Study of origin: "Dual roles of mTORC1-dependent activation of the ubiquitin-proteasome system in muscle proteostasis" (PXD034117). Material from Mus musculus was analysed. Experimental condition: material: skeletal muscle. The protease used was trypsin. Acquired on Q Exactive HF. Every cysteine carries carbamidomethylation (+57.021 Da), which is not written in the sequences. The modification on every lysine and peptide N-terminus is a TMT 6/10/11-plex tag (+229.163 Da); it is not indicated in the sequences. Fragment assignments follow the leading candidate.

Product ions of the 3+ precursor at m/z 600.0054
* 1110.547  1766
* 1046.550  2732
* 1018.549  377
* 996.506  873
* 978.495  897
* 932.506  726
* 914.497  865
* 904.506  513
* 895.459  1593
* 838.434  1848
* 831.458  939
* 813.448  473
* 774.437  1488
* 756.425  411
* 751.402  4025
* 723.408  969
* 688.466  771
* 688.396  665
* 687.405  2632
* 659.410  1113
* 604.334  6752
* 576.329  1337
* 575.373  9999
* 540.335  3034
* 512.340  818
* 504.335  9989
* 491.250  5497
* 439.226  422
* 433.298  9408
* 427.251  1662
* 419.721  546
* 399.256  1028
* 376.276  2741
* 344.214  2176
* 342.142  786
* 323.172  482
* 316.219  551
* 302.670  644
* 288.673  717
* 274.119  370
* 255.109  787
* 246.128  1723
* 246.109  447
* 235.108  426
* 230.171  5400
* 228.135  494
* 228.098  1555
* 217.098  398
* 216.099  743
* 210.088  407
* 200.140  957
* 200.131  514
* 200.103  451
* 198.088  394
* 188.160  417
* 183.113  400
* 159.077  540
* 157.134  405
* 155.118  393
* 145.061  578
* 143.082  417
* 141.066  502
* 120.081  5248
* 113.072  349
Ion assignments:
ion	m/z
y1 +K	376.276
y2 +G	433.298
y3 +A	504.335
y4 +A	575.373
b1 +N	344.214
b2 +M(+15.99)	491.250
b3 +L	604.334
b4 +F	751.402
b5 +S	838.434
b6 +G	895.459
b7 +T	996.506
b8 +N	1110.547
b2-64	427.251
b3-64	540.335
b4-64	687.405
b5-64	774.437
b6-64	831.458
b7-64	932.506
b7-18	978.495
b8-64	1046.550
a1	316.219
a4	723.408
internal-GT-18	141.066
internal-AA	143.082
internal-SG	145.061
internal-GT	159.077
internal-TN-18	198.088
internal-AAG	200.103
internal-NI-28	200.140
internal-TN	216.099
internal-FS-18	217.098
internal-SGT-18	228.098
internal-NI	228.135
internal-FS	235.108
internal-SGT	246.109
immonium F	120.081
tag ion	230.171
Peptide: NM(+15.99)LFSGTNIAAGK
Probability correct: 99%
Modifications: oxidation on M2
Elemental formula: C73[13C]8H134N18[15N]2O23S
Monoisotopic mass: 1796.9861 Da
Error: +4.6 ppm
Share of listed intensity explained: 84%
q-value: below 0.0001
Precursor neutral mass: 1796.994 Da